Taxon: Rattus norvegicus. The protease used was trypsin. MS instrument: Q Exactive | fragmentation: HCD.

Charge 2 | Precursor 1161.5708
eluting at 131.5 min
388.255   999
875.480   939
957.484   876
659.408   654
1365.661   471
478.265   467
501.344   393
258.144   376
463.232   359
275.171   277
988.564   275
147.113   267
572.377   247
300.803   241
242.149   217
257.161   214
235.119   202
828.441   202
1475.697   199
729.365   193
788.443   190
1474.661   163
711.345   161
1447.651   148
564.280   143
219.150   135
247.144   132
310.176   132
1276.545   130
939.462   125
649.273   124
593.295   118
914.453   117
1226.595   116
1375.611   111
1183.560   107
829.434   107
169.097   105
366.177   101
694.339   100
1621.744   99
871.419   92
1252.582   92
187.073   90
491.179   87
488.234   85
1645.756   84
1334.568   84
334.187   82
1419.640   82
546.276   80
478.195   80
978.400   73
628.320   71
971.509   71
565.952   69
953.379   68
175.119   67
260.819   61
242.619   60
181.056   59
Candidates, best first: {"FVFTPHVEPEC[+47.9847]LSESAILQK": 0.90}
Elemental formula: C104H160N24O34S
Theoretical neutral mass: 2321.1249 Da
Backbone bonds with an ion: 15 of 19
Source protein: Fatty acid synthase (Fasn, P12785)
Residues: 1118-1137
Taxon: Rattus norvegicus
Measured neutral mass: 2321.127 Da
Order taken from the database: F1-V2, F3-T4, P5-H6, P9-E10
Identified fragments: 147.113: y(1), 219.150: a(2), 235.119: internal PH, 242.149: internal LQ, 247.144: b(2), 257.161: y(2)-18, 258.144: y(2)-17, 275.171: y(2), 334.187: internal PHV, 366.177: internal HVE, 388.255: y(3), 463.232: internal PHVE, 491.179: internal PEC[+47.9847]L, 501.344: y(4), 572.377: y(5), 659.408: y(6), 729.365: b(6), 788.443: y(7), 828.441: b(7), 875.480: y(8), 914.453: y(16)^2, 939.462: b(8)-18, 957.484: b(8), 988.564: y(9), 1183.560: b(10), 1334.568: b(11), 1365.661: y(12), 1447.651: b(12)